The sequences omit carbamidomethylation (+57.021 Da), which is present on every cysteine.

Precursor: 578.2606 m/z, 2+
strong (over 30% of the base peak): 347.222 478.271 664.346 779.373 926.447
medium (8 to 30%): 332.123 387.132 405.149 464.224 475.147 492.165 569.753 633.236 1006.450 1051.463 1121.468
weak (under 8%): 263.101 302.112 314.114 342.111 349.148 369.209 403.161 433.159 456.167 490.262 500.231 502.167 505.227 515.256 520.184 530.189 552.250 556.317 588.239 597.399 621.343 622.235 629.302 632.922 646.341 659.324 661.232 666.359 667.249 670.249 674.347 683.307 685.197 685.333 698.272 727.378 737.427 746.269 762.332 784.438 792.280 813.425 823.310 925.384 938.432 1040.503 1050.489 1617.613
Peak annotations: FD internal 263.101, DW internal 302.112, y_3 347.222, a_3 349.148, b_4-NH3 475.147, y_4 478.271, b_4 492.165, DWMS internal 520.184, parent-NH3++ 569.753, y_5-H2O 646.341, b_5-NH3 661.232, y_5 664.346, y_6 779.373, b_6-NH3 792.280, y_7 926.447, y_8 1040.503
Interpretation: DNFDWMSLK
Certainty: secure
Modified residues: none
Molecular formula: C52H74N12O16S
Monoisotopic mass: 1154.5066 Da
Precursor mass error: +0.0 ppm
Intensity explained: 58%
Bonds covered: 6 of 8
Measured neutral mass: 1154.507 Da

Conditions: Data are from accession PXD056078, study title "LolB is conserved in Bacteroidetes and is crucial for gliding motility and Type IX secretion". The sample was obtained from Flavobacterium johnsoniae. Proteolysis was carried out with trypsin. The peptides were measured on timsTOF Pro.